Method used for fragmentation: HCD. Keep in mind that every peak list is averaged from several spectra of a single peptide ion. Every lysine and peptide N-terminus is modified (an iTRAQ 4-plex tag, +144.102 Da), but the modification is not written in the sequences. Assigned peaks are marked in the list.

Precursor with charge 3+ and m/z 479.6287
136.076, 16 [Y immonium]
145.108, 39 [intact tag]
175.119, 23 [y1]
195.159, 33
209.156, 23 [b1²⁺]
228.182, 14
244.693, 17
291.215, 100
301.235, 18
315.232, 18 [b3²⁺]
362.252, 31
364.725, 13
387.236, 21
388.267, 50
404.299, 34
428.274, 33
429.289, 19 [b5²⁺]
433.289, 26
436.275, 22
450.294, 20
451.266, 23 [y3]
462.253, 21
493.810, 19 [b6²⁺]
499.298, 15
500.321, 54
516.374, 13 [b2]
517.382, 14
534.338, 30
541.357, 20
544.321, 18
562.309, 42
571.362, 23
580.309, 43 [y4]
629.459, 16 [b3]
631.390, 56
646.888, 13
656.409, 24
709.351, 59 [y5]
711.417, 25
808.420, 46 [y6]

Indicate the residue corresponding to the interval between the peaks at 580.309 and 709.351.
The step is 129.042; glutamate (E) has residue mass 129.043 and matches it.

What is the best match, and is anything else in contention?
KVLVEELYR
Confidence: 99%

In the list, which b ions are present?
b1, b2, b3, b5 and b6.